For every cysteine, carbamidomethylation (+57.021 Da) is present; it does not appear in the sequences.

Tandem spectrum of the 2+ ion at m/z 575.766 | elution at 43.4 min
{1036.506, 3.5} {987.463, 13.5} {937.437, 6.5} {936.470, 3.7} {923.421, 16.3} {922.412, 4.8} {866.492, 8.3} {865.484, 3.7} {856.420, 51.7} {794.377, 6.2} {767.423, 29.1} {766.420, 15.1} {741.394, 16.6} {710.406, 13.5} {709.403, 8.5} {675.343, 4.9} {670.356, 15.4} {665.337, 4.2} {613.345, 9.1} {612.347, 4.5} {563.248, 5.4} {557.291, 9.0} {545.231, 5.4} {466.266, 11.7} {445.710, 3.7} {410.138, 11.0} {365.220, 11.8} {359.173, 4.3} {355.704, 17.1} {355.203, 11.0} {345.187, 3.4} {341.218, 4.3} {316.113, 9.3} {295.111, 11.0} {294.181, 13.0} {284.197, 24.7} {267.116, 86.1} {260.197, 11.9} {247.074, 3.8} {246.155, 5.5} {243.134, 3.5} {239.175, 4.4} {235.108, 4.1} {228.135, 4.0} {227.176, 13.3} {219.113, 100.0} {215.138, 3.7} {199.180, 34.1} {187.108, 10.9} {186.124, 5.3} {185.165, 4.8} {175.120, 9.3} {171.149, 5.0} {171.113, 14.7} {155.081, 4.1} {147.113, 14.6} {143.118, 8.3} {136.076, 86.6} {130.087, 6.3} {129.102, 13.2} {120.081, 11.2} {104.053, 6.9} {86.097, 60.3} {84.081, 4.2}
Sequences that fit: {"YMDAGFTAFK": "99%"}
Modifications: none; Protein match: Mitochondrial enolase superfamily member 1 (PSYICH_LOCUS1405, A0A9P0G2T3); Location: 311-320; Taxon: Psylliodes chrysocephalus; Precursor neutral mass: 1149.517 Da
Ions assigned:
  84.081 imm(K-NH3)
  104.053 imm(M)
  120.081 imm(F)
  129.102 y1-H2O
  130.087 y1-NH3
  136.076 imm(Y)
  147.113 y1
  219.113 internal AF
  247.074 internal MD
  267.116 a2
  294.181 y2
  295.111 b2
  365.220 y3
  410.138 b3
  466.266 y4
  670.356 y6
  741.394 y7
  856.420 y8
  987.463 y9

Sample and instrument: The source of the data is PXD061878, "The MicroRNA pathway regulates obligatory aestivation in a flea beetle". The sample under study is from Psylliodes chrysocephalus. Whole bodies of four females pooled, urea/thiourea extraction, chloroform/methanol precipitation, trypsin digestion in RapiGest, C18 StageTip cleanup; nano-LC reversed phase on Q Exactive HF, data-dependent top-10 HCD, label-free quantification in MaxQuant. Recorded for this sample: material: whole body, adult females (pool of 4). The protease used was trypsin. Tandem mass spectra were obtained by HCD.